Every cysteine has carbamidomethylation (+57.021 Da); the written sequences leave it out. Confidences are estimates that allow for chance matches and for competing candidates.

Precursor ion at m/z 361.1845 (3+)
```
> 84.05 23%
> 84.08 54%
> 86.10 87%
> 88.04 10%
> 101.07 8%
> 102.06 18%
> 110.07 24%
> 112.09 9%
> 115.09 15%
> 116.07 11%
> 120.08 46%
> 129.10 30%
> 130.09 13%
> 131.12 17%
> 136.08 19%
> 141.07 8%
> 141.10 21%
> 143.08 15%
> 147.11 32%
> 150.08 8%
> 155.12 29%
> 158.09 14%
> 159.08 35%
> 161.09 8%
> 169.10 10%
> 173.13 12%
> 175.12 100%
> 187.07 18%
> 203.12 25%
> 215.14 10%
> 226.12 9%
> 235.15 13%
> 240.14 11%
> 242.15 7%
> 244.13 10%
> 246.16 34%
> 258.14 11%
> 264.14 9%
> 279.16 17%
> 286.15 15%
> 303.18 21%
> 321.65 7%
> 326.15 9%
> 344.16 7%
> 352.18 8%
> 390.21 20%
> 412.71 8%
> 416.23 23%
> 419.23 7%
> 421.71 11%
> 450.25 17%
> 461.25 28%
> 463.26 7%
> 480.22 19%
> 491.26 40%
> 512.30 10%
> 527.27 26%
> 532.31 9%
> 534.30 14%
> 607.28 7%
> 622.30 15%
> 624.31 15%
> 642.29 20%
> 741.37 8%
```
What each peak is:
* 175.12 = y1 +R
* 303.18 = y2 +Q
* 390.21 = y3 +S
* 527.27 = y4 +H
* 264.14 = y4++
* 642.29 = y5 +D
* 321.65 = y5++
* 741.37 = y6 +V
* 421.71 = y7++ +T
* 169.10 = b2 +PA
* 240.14 = b3 +A
* 158.09 = y1-NH3
* 286.15 = y2-NH3
* 412.71 = y7-H2O++
* 141.10 = a2
* 226.12 = int AAT-H2O
* 244.13 = int AAT
* 84.05 = imm. Q-NH3
* 88.04 = imm. D
* 101.07 = imm. Q
* 110.07 = imm. H
* 112.09 = imm. R-NH3
Call: PAATVDHSQR
Confidence: 99%
Competing matches: nothing close
PTMs: none; Theoretical neutral mass: 1080.5312 Da; Precursor error: +0.4 ppm; Cleavages seen: 8 of 9; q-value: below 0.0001

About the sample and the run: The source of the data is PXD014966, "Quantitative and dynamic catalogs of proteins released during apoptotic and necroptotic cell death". Taxonomy: Homo sapiens. Conditions of this sample: treatment: vehicle (DMSO); time: 7 h; method: label-free. Enzyme: trypsin. The experiment used HCD for fragmentation.